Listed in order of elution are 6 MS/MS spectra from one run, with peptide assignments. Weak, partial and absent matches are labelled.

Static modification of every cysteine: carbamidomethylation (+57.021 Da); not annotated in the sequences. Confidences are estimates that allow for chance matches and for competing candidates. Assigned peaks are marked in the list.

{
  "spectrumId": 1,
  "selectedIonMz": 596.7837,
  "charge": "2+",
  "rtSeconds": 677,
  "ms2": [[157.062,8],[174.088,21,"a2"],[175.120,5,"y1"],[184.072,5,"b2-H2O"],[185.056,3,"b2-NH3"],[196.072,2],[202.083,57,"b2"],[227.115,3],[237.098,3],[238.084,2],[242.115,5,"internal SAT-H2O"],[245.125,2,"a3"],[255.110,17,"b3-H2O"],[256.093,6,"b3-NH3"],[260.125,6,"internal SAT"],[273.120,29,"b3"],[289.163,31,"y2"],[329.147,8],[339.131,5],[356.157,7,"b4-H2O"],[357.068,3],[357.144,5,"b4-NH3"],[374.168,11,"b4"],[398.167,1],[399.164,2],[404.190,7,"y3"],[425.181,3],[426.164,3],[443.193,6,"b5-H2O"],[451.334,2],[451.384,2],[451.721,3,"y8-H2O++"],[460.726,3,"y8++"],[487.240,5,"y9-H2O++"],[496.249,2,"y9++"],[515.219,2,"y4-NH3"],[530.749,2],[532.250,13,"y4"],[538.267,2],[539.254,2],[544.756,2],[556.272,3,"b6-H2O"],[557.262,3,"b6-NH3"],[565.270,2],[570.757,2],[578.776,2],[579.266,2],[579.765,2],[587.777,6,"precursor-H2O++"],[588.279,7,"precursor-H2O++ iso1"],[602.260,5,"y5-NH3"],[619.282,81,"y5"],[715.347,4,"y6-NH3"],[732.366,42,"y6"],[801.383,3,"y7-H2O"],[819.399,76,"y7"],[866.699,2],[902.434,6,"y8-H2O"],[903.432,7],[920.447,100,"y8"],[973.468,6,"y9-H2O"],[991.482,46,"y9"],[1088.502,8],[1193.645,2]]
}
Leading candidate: NSATSLSQDNR (confidence 99%)

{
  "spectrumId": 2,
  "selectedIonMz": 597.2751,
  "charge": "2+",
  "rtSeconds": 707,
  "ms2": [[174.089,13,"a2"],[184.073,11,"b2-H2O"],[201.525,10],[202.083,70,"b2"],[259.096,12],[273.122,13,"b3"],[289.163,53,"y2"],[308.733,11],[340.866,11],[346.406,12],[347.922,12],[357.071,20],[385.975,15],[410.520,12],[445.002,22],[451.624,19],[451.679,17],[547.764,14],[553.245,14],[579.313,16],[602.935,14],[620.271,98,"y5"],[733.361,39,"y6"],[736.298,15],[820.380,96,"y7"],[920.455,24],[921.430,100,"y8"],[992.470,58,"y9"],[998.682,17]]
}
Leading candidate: NSATSLSQ(+0.98)DNR (confidence 95%)

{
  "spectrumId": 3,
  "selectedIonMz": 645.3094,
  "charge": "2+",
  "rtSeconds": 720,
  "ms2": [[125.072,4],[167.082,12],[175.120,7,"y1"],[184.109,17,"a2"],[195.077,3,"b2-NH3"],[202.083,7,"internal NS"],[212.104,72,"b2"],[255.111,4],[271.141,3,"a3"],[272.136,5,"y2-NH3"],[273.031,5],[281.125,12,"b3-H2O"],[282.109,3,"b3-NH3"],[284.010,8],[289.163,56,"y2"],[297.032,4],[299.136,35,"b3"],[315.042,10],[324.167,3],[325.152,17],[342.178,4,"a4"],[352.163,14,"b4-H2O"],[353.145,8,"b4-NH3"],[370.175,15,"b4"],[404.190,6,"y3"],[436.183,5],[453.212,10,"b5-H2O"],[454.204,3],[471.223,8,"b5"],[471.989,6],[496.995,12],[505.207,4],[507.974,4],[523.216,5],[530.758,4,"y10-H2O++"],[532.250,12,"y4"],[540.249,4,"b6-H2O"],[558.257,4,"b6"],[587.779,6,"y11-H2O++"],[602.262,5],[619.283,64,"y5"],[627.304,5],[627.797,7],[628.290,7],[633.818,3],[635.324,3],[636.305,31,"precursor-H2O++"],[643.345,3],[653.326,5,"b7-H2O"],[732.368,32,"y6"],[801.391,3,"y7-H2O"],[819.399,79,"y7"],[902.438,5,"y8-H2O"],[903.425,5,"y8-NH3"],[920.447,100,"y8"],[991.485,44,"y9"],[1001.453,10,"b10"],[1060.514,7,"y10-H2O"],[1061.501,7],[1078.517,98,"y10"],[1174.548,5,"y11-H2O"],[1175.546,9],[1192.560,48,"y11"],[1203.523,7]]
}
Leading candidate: PNSATSLSQDNR (confidence 99%)

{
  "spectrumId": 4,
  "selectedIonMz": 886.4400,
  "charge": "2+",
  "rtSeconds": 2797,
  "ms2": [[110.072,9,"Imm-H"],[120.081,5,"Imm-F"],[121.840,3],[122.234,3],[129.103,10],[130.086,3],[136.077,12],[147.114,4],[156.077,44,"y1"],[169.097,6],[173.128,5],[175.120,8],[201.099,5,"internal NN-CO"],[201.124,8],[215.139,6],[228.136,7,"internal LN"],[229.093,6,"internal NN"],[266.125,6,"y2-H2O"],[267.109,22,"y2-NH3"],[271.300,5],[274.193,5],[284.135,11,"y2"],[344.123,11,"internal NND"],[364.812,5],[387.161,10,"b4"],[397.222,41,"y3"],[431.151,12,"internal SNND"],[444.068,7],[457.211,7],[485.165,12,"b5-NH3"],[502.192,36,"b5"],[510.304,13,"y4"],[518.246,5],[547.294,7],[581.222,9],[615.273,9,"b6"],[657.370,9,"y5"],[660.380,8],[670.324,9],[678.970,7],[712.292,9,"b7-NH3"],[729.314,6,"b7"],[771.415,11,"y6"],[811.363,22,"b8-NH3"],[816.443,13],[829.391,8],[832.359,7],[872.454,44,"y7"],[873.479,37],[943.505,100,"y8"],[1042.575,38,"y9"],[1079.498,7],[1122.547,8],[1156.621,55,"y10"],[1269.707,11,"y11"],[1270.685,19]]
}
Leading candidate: ASNNDLNVATNFLLQH as its M+1 isotope (confidence 85%); something else (confidence 15%)

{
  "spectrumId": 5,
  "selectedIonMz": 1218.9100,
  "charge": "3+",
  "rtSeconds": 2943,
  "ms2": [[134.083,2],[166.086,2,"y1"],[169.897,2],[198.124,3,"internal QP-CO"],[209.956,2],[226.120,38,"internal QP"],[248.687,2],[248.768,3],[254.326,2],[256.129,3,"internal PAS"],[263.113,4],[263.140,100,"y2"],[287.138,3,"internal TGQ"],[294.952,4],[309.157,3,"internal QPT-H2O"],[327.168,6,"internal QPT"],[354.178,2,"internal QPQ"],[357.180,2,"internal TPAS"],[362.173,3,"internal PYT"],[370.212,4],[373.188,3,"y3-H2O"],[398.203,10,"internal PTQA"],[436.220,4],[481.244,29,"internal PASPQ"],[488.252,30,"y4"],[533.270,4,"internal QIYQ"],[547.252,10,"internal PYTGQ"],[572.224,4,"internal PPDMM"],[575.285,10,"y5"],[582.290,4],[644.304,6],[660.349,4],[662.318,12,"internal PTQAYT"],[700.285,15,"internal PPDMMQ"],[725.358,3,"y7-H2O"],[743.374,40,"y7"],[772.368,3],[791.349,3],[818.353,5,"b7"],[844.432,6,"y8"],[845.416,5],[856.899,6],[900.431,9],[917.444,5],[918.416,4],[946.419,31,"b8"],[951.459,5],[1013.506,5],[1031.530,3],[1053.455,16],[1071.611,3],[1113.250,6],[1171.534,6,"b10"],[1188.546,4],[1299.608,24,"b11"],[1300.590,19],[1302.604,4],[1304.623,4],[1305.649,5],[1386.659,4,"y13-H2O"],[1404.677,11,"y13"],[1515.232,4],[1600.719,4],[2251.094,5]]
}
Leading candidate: FVPPDMMQPQQPYTGQIYQPTQAYTPASPQPF as its M+1 isotope (confidence 75%); something else (confidence 25%)

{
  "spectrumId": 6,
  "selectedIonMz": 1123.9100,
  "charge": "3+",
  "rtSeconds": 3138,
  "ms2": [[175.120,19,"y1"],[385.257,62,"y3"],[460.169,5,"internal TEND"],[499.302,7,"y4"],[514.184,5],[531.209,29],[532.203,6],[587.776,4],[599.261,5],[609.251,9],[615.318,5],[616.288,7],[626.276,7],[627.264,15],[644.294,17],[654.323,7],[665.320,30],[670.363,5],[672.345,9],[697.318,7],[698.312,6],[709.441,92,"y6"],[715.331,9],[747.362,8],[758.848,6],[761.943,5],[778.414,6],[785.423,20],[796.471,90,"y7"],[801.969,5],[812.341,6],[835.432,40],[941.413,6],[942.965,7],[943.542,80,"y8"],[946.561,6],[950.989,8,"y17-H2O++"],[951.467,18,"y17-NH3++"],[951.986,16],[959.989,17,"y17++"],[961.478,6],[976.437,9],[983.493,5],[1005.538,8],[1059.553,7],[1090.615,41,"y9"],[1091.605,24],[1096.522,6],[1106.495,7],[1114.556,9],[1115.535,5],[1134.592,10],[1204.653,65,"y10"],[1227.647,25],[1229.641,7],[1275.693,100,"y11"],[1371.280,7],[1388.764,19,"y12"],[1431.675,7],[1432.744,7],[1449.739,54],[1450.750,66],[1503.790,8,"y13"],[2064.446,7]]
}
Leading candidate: GHFVHM(+15.99)RGLPFRATENDIANFFSPLNPIR (confidence 90%)

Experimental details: Taxonomy: Homo sapiens. Frag. method: HCD.